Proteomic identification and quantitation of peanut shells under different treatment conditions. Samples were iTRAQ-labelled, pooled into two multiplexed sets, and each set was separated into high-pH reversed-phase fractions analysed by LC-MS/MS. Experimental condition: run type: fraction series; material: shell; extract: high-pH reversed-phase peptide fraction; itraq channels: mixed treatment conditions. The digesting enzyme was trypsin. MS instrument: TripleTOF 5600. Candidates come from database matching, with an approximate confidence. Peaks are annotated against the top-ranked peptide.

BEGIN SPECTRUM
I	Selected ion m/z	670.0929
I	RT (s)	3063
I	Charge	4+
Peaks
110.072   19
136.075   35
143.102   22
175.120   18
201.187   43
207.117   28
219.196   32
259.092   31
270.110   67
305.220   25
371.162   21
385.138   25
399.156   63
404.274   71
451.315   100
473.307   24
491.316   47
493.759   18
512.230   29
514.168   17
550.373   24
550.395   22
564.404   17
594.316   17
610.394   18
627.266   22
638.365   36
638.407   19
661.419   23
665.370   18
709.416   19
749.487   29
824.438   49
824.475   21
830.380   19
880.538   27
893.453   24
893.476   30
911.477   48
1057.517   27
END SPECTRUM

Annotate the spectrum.
mz,ion
270.110,DPG internal
385.138,DPGD internal
404.274,b_1
451.315,y_1
473.307,b_2-H2O
491.316,b_2
550.395,y_2
610.394,a_3
661.419,y_3-NH3
709.416,b_4
749.487,y_4
824.438,b_5
880.538,y_5
893.476,b_6-H2O
911.477,b_6

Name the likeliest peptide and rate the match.
[iTRAQ8plex]-VSFADSFIDPGDEIMAQVK[iTRAQ8plex]
Confidence: 99%

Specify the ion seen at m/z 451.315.
The annotation at m/z 451.315 is y_1, which stands for the last residue (K), charge 1+.

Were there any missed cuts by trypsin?
Zero.

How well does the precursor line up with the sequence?
m/z calculated: 670.1055. Resulting error: -18.9 ppm.